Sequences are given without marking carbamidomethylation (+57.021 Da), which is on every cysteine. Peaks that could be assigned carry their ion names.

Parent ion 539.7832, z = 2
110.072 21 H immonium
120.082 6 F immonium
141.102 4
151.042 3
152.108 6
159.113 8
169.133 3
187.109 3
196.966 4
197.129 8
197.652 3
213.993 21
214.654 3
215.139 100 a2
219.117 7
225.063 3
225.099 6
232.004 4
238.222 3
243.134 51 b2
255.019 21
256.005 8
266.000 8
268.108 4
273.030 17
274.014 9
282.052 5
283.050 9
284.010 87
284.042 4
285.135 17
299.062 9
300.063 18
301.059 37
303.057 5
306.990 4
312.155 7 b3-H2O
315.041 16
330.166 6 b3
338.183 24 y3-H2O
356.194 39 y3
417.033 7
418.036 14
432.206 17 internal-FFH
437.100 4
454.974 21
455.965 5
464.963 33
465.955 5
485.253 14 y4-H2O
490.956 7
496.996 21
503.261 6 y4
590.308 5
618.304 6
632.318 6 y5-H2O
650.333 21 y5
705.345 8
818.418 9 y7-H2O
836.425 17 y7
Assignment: LESVFFHSL
Match confidence: 0.99
Modified residues: none | Monoisotopic mass: 1077.5495 Da | Mass error: +2.2 ppm | Protein: Serum response factor-binding protein 1 (SRFBP1, Q8NEF9) | Species: Homo sapiens | Neutral mass: 1077.552 Da

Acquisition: Organism of origin: Homo sapiens. These are HCD spectra.